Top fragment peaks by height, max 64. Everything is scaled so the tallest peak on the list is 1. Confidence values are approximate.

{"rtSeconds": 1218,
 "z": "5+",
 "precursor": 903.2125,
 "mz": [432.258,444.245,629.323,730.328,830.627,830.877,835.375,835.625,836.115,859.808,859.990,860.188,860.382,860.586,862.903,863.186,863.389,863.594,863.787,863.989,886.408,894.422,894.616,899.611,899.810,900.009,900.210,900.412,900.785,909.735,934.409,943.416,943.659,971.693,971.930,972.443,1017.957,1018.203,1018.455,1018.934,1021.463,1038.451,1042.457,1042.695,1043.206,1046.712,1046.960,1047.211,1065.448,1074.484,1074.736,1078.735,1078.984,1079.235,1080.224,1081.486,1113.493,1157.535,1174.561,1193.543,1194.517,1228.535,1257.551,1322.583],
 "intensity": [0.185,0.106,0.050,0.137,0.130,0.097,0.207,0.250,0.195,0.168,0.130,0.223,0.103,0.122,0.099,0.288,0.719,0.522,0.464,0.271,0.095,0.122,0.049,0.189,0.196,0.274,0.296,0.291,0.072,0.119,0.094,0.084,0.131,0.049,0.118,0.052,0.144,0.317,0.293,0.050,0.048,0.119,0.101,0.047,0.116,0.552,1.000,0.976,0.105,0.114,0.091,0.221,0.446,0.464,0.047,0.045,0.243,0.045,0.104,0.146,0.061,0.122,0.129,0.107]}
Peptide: SLKN(+0.98)GQISSEEPKQEEEREQGSDEISHHEKMEEEDKER
Certainty: highly likely
Molecular formula: C182H291N55O77S
Precursor error: -0.1 ppm
Explained intensity: 38%
Bond coverage: 14 of 37
Source protein: Caldesmon (CALD1, Q05682)
Position in protein: 227-264
Organism: Homo sapiens
Measured neutral mass: 4511.026 Da
Order not fixed by the main ion series: S1-L2, K3-N4, G5-Q6, S9-E11, P12-K13, Q14-E16, E17-H27, E32-D35, K36-R38
Peak identities: 432.26 is y_3, 444.25 is b_4, 629.32 is b_6, 730.33 is y_11++, 863.19 is y_36^5, 863.39 is y_36^5 M+1, 863.59 is y_36^5 M+2, 899.61 is p-H2O^5, 899.81 is p-NH3^5, 900.01 is p-NH3^5 M+1, 900.21 is p-NH3^5 M+2, 900.41 is p-NH3^5 M+3, 909.74 is y_22+++, 934.41 is y_7, 1018.46 is b_27+++, 1038.45 is y_25+++, 1065.45 is y_8, 1113.49 is y_27+++, 1157.54 is b_11-NH3, 1174.56 is b_11, 1193.54 is y_9, 1228.54 is y_30+++, 1257.55 is y_31+++, 1322.58 is y_10

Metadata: The sample was taken from Homo sapiens. Conditions of this sample: material: saphenous vein tissue; clinical group: varicose vein; extract: 0.5 M NaCl extract. Peptide fragmentation: HCD.